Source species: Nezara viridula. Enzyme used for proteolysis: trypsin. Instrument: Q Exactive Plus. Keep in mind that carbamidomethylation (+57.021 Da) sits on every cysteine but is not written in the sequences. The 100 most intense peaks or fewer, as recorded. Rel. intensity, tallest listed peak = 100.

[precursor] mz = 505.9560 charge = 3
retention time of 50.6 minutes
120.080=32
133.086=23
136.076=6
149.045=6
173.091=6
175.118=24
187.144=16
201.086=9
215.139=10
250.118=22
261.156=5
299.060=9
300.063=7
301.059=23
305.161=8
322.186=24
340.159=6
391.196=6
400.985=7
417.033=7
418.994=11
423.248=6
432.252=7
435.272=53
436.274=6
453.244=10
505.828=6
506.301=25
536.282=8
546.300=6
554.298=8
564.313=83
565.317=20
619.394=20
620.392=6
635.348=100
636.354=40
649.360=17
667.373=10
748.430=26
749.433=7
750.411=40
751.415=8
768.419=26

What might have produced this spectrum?
TTHLTLTLAEIFR
Match confidence: confident, 99%

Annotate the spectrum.
635.35	y5
564.31	y4
435.27	y3
636.35	y5 13C
750.41	b7-H2O
120.08	imm F
748.43	y6
768.42	b7
175.12	y1
322.19	y2
565.32	y4 13C
649.36	b6-H2O
187.14	internal LT-CO
667.37	b6
453.24	b4
215.14	internal LT
201.09	internal AE
536.28	b5-H2O
554.30	b5
305.16	y2-NH3
751.42	b7-H2O 13C
749.43	y6 13C
432.25	b8-H2O²⁺
340.16	b3
546.30	y4-H2O
436.27	y3 13C
173.09	internal AE-CO
261.16	internal IF